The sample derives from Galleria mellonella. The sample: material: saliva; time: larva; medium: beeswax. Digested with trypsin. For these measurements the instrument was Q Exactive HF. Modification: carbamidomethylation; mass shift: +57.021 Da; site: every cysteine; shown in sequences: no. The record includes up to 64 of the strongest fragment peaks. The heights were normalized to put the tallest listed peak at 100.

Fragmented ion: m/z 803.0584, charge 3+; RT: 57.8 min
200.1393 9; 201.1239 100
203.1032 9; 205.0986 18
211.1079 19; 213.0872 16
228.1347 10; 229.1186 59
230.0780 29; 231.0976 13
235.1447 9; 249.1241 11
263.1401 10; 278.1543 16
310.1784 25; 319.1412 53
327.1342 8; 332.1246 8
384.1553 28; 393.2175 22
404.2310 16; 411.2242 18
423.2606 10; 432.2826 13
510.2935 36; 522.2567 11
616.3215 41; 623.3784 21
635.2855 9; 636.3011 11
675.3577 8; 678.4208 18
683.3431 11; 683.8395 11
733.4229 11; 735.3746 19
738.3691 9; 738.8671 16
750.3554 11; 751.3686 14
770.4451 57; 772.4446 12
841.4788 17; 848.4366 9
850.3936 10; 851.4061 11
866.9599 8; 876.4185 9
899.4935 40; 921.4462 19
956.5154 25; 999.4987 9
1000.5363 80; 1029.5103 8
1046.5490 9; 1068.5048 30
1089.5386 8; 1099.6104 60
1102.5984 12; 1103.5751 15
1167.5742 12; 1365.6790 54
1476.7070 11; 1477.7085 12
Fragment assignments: [(278.1543, "y2"), (636.3011, "y5"), (735.3746, "y6"), (850.3936, "y7"), (921.4462, "y8"), (1068.5048, "y9"), (1167.5742, "y10"), (1365.6790, "y12"), (683.3431, "y12 2+"), (205.0986, "b2"), (319.1412, "b3"), (1476.7070, "y13-NH3"), (738.3691, "y13-H2O 2+"), (738.8671, "y13-NH3 2+"), (635.2855, "b6-NH3"), (999.4987, "b18-NH3 2+"), (384.1553, "internal GYY"), (683.8395, "y12 2+ isotope"), (1477.7085, "y13-NH3 isotope")]
Likeliest peptide: FGNIGYYVQPTVFADVKDDMK
How sure: high
Modifications: none | Formula: C111H163N25O33S | Theoretical neutral mass: 2406.1566 Da | Intensity explained: 27% | Cleavages seen: 10 of 20 | Protein: Aldehyde dehydrogenase X, mitochondrial-like (LOC113512477, A0A6J1WLD3) | Neutral mass: 2406.153 Da